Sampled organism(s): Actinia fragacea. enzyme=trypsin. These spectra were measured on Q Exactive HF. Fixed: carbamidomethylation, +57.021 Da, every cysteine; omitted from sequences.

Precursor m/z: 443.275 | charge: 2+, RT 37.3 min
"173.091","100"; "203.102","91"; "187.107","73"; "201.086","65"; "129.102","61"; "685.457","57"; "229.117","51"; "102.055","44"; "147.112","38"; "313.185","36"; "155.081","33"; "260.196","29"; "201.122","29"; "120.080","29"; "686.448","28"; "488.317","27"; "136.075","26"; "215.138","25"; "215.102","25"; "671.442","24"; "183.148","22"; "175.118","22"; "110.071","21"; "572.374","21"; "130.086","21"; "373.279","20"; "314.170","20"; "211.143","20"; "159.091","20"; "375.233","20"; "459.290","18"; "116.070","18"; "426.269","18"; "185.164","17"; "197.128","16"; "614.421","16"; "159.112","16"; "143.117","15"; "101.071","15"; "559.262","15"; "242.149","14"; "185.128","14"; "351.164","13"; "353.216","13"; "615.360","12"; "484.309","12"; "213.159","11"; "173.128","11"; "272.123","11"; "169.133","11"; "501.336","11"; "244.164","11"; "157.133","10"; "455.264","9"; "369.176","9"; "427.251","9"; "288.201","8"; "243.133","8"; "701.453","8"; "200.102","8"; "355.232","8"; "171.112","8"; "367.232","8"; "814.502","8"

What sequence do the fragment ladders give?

The precursor is at m/z 443.275, its charge is 2+, and its neutral mass is 884.535 Da.

y series read C-terminus first; origin at water plus a proton (19.018):
y1 147.112: +128.094 = K
y2 260.196: +113.084 = L/I
y3 373.279: +113.083 = L/I
y4 501.336: +128.057 = Q
y5 614.421: +113.085 = L/I
y6 685.457: +71.036 = A
y7 814.502: +129.045 = E
Mass difference, last y ion to MH+: 71.04 = A

The b ladder begins at 1.007 (a proton) and is read from the N-terminus:
b2 201.086: +200.079 = a gap consistent with A + E
b3 272.123: +71.037 = A

The match is the peptide AEALQLLK. Its calculated mass is 884.533 Da. Note that the steps do not separate L from I.

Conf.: 99%
Peak identities:
173.091 → a2
201.086 → b2
129.102 → y1-H2O
685.457 → y6
102.055 → immonium E
147.112 → y1
313.185 → internal ALQ
260.196 → y2
130.086 → y1-NH3
373.279 → y3
314.170 → internal EAL
426.269 → internal ALQL
614.421 → y5
101.071 → immonium Q
484.309 → y4-NH3
272.123 → b3
501.336 → y4
355.232 → internal LQL
814.502 → y7